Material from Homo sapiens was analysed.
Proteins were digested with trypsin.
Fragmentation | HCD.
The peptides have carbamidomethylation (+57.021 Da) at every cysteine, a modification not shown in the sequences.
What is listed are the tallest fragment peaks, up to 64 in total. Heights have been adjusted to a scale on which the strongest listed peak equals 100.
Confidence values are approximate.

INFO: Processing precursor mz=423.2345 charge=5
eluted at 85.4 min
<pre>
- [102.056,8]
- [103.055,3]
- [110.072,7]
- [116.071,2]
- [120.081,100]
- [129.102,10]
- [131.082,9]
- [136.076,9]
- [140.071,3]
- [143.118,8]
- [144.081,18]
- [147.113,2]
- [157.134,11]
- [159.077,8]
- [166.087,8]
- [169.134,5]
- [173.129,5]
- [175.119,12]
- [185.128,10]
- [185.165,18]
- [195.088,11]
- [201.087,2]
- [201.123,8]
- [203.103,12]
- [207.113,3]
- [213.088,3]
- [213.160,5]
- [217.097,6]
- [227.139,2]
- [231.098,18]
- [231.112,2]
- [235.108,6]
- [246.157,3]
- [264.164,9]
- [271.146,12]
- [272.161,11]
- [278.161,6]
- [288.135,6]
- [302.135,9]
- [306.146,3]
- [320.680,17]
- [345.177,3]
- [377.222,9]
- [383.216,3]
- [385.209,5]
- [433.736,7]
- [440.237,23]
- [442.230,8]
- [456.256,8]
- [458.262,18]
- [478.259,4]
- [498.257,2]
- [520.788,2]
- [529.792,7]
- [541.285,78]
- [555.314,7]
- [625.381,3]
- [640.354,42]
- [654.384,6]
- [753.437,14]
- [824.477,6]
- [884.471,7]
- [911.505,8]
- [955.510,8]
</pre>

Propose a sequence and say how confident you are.
TKDLPVTEAVFSALVTGHAR, 0.99

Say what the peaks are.
102.056 imm E, 110.072 imm H, 120.081 imm F, 131.082 SA-CO internal, 157.134 AL-CO internal, 159.077 SA internal, 173.129 VT-CO internal, 175.119 y1, 185.128 AL internal, 185.165 LV-CO internal, 195.088 GH internal, 201.087 EA internal, 201.123 VT internal, 203.103 TE-CO internal, 207.113 FS-CO internal, 213.088 TE-H2O internal, 213.160 LV internal, 217.097 FS-H2O internal, 231.098 TE internal, 235.108 FS internal, 246.157 y2, 271.146 y5^2+, 272.161 SAL internal, 278.161 b5^2+, 288.135 FSA-H2O internal, 302.135 TEA internal, 306.146 FSA internal, 320.680 y6^2+, 345.177 b3, 377.222 y7^2+, 383.216 y3, 433.736 b8-H2O^2+, 440.237 y4, 456.256 y9^2+, 458.262 b4, 478.259 b9^2+, 498.257 PVTEA internal, 520.788 y10-H2O^2+, 529.792 y10^2+, 541.285 y5, 555.314 b5, 640.354 y6, 654.384 b6, 753.437 y7, 824.477 y8, 884.471 b8, 911.505 y9, 955.510 b9

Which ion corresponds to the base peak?
m/z 120.081 is imm F: the immonium ion of phenylalanine.

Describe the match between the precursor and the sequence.
The calculated m/z comes out at 423.2348, for an error of -0.7 ppm.